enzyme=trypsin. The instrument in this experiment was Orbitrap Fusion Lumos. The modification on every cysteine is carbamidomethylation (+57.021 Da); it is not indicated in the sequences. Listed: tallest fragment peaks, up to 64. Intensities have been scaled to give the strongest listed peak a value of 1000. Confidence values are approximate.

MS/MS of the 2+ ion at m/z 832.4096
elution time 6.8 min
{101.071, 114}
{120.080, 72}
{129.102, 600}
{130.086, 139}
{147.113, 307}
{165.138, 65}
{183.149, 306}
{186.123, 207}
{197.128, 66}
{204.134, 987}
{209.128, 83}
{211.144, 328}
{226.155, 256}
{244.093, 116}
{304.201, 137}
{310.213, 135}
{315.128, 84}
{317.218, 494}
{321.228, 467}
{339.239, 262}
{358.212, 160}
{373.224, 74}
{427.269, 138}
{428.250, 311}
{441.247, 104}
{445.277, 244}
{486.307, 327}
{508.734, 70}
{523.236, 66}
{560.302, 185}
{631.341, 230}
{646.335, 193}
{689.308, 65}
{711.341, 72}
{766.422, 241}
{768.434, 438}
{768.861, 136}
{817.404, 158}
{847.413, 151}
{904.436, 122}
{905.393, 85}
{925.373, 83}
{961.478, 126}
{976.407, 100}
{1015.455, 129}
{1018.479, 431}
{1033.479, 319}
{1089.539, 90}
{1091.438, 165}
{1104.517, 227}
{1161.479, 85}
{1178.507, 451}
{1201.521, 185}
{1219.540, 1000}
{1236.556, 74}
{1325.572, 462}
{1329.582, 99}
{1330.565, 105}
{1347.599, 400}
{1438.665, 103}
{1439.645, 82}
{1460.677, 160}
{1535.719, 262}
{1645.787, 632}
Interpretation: KPLFCGNSEADQLGK
Confidence in the match: confident, 99%
Modifications: only the fixed ones | Formula: C71H114N20O24S | Calculated monoisotopic mass: 1662.8036 Da | Mass error: +0.7 ppm | Backbone bonds with an ion: 13 of 14 | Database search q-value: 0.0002 | Neutral mass: 1662.805 Da | Stretches of unproven order: G6-N7
Assignments:
Imm-Q	101.071
Imm-F	120.080
y1-H2O	129.102
y1-NH3	130.086
y1	147.113
int PL-CO	183.149
y2-H2O	186.123
y2	204.134
b2-NH3	209.128
int PL	211.144
b2	226.155
int DQ	244.093
int ADQ	315.128
y3	317.218
b3-H2O	321.228
b3	339.239
int PLF	358.212
y4-H2O	427.269
y4-NH3	428.250
y4	445.277
b4	486.307
b9-NH3++	508.734
y5	560.302
y6	631.341
b5	646.335
int PLFCGN	689.308
b7	817.404
y8	847.413
b8	904.436
b9-H2O	1015.455
y10	1018.479
b9	1033.479
b10	1104.517
y11-NH3	1161.479
y11	1178.507
b11-H2O	1201.521
b11	1219.540
y12	1325.572
b12-H2O	1329.582
b12-NH3	1330.565
b12	1347.599
y13	1438.665
b13	1460.677
y14	1535.719